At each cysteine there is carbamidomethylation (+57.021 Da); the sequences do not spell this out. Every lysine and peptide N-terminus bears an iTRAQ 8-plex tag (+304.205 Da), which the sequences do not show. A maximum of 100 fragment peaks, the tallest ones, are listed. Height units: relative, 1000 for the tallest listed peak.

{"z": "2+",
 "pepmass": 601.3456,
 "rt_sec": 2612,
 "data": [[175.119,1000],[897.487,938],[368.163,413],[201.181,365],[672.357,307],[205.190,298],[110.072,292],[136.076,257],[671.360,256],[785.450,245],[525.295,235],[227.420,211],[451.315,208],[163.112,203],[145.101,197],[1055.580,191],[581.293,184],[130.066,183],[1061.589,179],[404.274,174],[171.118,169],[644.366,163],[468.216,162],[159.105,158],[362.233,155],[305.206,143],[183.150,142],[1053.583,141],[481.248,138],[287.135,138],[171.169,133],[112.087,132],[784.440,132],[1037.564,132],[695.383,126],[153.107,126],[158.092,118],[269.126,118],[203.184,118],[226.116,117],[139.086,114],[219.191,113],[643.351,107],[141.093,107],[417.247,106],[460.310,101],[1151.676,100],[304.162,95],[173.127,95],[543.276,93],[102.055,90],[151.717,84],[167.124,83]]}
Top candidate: GYFLIER
Confidence: 0.98
Elemental formula: C50[13C]7H88N13[15N]O14
Calculated monoisotopic mass: 1200.6810 Da
Cleavages seen: 6 of 6
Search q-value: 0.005
Measured neutral mass: 1200.677 Da
Order not fixed by the main ion series: none
Peak assignments: 175.119 is y1, 304.162 is y2, 417.247 is y3, 362.233 is b1, 525.295 is b2, 672.357 is b3, 785.450 is b4, 158.092 is y1-NH3, 287.135 is y2-NH3, 644.366 is a3, 102.055 is imm E, 112.087 is imm R-NH3, 136.076 is imm Y

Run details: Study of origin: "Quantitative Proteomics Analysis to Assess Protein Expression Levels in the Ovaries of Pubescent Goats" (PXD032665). The sample was obtained from Capra hircus. Conditions of this sample: strain: Anhui white goat; material: ovary; itraq mix: prepubertal and pubertal ovaries. The proteins underwent trypsin digestion. Spectra from Q Exactive HF.